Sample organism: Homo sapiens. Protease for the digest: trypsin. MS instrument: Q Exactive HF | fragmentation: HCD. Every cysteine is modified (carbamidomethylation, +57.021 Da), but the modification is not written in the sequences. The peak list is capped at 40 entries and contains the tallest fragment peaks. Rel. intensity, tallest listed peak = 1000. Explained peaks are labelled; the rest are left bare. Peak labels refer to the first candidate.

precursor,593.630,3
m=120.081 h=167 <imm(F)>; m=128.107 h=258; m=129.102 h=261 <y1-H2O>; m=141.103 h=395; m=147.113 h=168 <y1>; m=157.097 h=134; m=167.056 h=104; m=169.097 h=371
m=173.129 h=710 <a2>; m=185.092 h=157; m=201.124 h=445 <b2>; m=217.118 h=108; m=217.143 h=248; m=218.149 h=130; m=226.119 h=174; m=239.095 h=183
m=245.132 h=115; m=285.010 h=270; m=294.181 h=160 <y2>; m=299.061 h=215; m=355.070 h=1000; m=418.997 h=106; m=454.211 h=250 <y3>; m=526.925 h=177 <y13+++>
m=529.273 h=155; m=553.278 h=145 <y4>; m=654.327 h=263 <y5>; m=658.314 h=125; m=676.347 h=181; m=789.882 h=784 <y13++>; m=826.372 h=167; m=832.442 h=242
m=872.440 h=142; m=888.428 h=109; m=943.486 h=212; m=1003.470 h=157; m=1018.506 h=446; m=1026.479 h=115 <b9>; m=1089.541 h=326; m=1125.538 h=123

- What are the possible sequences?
  VTPQREEGEVTVCFK (confidence 99%)